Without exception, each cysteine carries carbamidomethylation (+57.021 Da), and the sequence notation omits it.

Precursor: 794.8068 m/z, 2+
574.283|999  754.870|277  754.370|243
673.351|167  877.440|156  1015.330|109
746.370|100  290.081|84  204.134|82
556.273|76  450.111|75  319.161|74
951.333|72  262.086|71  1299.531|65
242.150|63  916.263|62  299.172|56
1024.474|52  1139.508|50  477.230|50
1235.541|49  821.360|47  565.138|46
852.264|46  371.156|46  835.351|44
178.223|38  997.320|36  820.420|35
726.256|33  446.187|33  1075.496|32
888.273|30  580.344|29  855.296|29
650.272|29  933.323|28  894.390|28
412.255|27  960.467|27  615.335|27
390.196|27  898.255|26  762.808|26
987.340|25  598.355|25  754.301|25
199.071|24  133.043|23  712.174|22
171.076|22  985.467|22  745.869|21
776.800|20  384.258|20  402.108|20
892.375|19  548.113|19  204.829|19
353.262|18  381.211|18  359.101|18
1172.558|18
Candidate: CECDM(ox)GFVPSADGK
Confidence: 99%
Modified residues: oxidation on M5
Chemical formula: C63H97N17O25S3
Calculated mass: 1587.6004 Da
Precursor mass error: -0.8 ppm
Share of listed intensity explained: 65%
Cleavages seen: 11 of 13
Neutral mass: 1587.599 Da
Order not shown by the fragments: C1-E2, G13-K14
Fragment ions: 133.04 (a1) | 204.13 (y2) | 262.09 (a2) | 290.08 (b2) | 319.16 (y3) | 371.16 (internal-PSAD) | 390.20 (y4) | 450.11 (b3) | 477.23 (y5) | 556.27 (y6-H2O) | 565.14 (b4) | 574.28 (y6) | 650.27 (y12^2+) | 673.35 (y7) | 712.17 (b5) | 762.81 (precursor-CH4SO^2+) | 820.42 (y8) | 852.26 (b7-CH4SO) | 877.44 (y9) | 888.27 (a7) | 898.26 (b7-H2O) | 916.26 (b7) | 951.33 (b8-CH4SO) | 987.34 (a8) | 997.32 (b8-H2O) | 1015.33 (b8) | 1024.47 (y10) | 1139.51 (y11) | 1235.54 (y12-CH4SO) | 1299.53 (y12)

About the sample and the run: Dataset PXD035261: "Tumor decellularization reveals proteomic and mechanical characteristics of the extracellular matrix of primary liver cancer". The sample material stems from Homo sapiens. Digestion: trypsin. Fragmentation was carried out by HCD, with Orbitrap Fusion Lumos as the instrument.